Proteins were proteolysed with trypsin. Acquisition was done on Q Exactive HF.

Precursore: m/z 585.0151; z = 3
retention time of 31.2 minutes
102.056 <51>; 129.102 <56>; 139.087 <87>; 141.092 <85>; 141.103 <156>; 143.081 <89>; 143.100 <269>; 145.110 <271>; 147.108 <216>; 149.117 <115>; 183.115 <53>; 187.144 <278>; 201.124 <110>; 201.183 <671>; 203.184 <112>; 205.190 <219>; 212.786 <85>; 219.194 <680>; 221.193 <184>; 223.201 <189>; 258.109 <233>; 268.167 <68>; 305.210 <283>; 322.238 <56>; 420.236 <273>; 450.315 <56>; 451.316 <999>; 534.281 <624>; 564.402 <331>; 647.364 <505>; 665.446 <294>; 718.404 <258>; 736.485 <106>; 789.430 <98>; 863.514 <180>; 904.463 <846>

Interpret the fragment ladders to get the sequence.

The uncharged mass of the precursor at m/z 585.0151 (3+) is 1752.023 Da.

The y series goes from the C-terminus, and its starting value is water plus a proton (19.018):
y1 451.316: +432.298 = K(+304.21)
y2 564.402: +113.086 = L/I
y3 665.446: +101.044 = T
y4 736.485: +71.039 = A
Last y ion to MH+: 1016.55 = a gap, not read here

Reading from the N-terminal end, the b series starts at a proton (1.007):
b1 420.236: +419.229 = D with the terminal +304.21
b2 534.281: +114.045 = N
b3 647.364: +113.083 = L/I
b4 718.404: +71.040 = A
b5 789.430: +71.026 = A
b6 904.463: +115.033 = D

Across the two ladders, b 904.463 to the complement of y 736.485: 113.09 = L/I

The peptide in the match is [iTRAQ8plex]-DNLAADLATLK[iTRAQ8plex], at 1752.024 Da by calculation. Telling L from I takes more than these masses.

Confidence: almost certain, 99%
Identified fragments: 143.081 int. AA, 258.109 int. AAD, 305.210 intact tag, 420.236 b(1), 451.316 y(1), 534.281 b(2), 564.402 y(2), 647.364 b(3), 665.446 y(3), 718.404 b(4), 736.485 y(4), 789.430 b(5), 904.463 b(6)